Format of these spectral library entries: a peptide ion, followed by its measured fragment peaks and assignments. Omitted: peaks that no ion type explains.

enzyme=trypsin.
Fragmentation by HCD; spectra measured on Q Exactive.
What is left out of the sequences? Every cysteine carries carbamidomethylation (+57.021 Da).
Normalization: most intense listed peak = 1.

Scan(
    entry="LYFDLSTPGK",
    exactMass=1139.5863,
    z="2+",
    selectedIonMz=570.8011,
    peak_list=[(120.0810, 0.39, "imm(F)"), (129.1023, 0.28, "y1-H2O"), (130.0862, 0.12, "y1-NH3"), (136.0757, 1.00, "imm(Y)"), (147.1127, 0.19, "y1"), (199.1091, 0.06, "int. TP"), (201.1228, 0.07, "int. LS"), (204.1340, 0.10, "y2"), (249.1595, 0.48, "a2"), (263.1024, 0.06, "int. FD"), (277.1547, 0.17, "b2"), (283.1747, 0.08, "y3-H2O"), (301.1865, 0.65, "y3"), (402.2363, 0.10, "y4"), (489.2698, 0.06, "y5"), (602.3495, 0.13, "y6"), (717.3836, 0.09, "y7"), (864.4492, 0.15, "y8"), (1027.5029, 0.08, "y9")]
)
Conf.: confident

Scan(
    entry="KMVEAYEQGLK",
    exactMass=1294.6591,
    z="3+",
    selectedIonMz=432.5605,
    peak_list=[(129.1026, 0.28, "y1-H2O"), (130.0869, 0.13, "y1-NH3"), (136.0760, 1.00, "imm(Y)"), (147.1131, 0.18, "y1"), (317.2188, 0.09, "y3"), (341.2007, 0.03, "b3-H2O"), (359.2121, 0.03, "b3"), (427.2675, 0.05, "y4-H2O"), (428.2535, 0.06, "y4-NH3"), (445.2786, 0.04, "y4"), (488.2528, 0.03, "b4"), (541.2810, 0.06, "b5-H2O"), (556.3075, 0.07, "y5-H2O"), (559.2931, 0.06, "b5"), (574.3223, 0.08, "y5"), (737.3846, 0.04, "y6")]
)
Conf.: confident

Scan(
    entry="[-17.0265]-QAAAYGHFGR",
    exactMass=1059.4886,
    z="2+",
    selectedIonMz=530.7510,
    peak_list=[(120.0809, 0.66, "imm(F)"), (136.0756, 0.87, "imm(Y)"), (143.0819, 0.06, "int. AA"), (155.0817, 0.08, "a2"), (158.0920, 0.09, "y1-NH3"), (167.0927, 0.08, "int. GH-CO"), (175.1189, 0.29, "y1"), (183.0770, 0.07, "b2"), (195.0877, 0.15, "int. GH"), (226.1185, 0.26, "a3"), (232.1402, 0.23, "y2"), (254.1132, 0.43, "b3"), (285.1368, 0.05, "int. HF"), (287.1485, 0.14, "y5++"), (297.1555, 0.22, "a4"), (325.1505, 0.32, "b4"), (342.1550, 0.06, "int. GHF"), (358.1494, 0.08, "int. YGH"), (362.1812, 0.06, "y3-NH3"), (368.6794, 0.15, "y6++"), (379.2082, 0.46, "y3"), (404.1977, 0.08, "y7++"), (516.2672, 0.26, "y4"), (556.2618, 0.06, "y5-NH3"), (573.2878, 1.00, "y5"), (736.3517, 0.57, "y6"), (807.3897, 0.16, "y7")]
)
Conf.: confident

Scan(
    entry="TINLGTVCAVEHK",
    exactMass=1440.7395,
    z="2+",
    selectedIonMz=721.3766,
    peak_list=[(129.1027, 0.33, "y1-H2O"), (133.0434, 0.10, "imm(C(cam))"), (147.1129, 0.13, "y1"), (187.1444, 1.00, "a2"), (215.1398, 0.25, "b2"), (266.1610, 0.08, "y2-H2O"), (284.1714, 0.17, "y2"), (329.1827, 0.37, "b3"), (386.2050, 0.07, "int. NLGT"), (743.3514, 0.20, "y6"), (842.4211, 0.13, "y7"), (1000.4885, 0.40, "y9"), (1113.5812, 0.09, "y10"), (1227.6226, 0.16, "y11")]
)
Conf.: confident